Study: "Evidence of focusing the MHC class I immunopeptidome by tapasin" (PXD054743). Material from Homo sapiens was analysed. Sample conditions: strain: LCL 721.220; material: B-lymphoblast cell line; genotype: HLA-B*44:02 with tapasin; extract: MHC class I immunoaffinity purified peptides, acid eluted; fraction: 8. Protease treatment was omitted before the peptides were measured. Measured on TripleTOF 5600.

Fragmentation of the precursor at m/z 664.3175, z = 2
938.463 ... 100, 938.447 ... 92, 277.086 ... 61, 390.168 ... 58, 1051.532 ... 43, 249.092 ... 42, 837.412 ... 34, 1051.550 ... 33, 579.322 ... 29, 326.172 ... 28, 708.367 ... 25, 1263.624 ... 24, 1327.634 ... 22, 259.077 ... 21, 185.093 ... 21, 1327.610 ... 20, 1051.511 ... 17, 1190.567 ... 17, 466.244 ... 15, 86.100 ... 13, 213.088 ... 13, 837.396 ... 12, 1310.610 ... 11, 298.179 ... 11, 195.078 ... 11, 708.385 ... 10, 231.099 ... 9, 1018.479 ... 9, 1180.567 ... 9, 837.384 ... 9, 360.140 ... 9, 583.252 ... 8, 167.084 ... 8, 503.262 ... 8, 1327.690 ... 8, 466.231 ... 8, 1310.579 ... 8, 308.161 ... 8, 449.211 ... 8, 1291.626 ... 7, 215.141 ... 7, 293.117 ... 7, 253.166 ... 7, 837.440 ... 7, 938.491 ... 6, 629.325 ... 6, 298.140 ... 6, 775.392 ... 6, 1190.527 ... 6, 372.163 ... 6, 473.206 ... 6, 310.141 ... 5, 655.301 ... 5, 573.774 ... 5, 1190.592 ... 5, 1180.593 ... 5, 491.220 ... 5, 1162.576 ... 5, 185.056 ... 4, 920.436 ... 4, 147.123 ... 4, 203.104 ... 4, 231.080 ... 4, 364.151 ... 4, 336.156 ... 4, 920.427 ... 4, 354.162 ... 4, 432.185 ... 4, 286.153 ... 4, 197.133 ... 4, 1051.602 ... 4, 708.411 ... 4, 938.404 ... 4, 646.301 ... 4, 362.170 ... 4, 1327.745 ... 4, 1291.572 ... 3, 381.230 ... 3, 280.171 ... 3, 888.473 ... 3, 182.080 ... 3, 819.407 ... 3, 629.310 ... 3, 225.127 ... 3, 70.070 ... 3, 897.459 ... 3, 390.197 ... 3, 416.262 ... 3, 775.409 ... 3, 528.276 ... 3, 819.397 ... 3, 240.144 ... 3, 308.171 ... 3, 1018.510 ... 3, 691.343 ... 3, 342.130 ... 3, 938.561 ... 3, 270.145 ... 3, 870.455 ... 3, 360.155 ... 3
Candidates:
#1 M(+15.99)EITEELRQY (secure, 99%)
PTMs: oxidation on M1
Chemical formula: C56H90N14O21S
Share of listed intensity explained: 50%
Cleavages seen: 9 of 9
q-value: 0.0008
Taxon: Homo sapiens
Order taken from the database: none
Ion assignments: 938.463 y7, 277.086 b2, 390.168 b3, 249.092 a2, 837.412 y6, 1051.550 y8, 579.322 y4, 326.172 b3-64, 708.367 y5, 259.077 b2-18, 466.244 y3, 213.088 b2-64, 231.099 int(TE), 1018.479 b8, 360.140 int(TEE), 449.211 y3-17, 215.141 int(IT), 293.117 y2-17, 372.163 b3-18, 473.206 b4-18, 310.141 y2, 655.301 prec-18^2, 573.774 b9^2, 1180.593 y9, 491.220 b4, 1162.576 y9-18, 920.436 y7-18, 203.104 int(TE-28), 362.170 a3, 182.080 y1, 528.276 int(EELR), 819.397 y6-18, 691.343 y5-17, 342.130 int(TEE-18)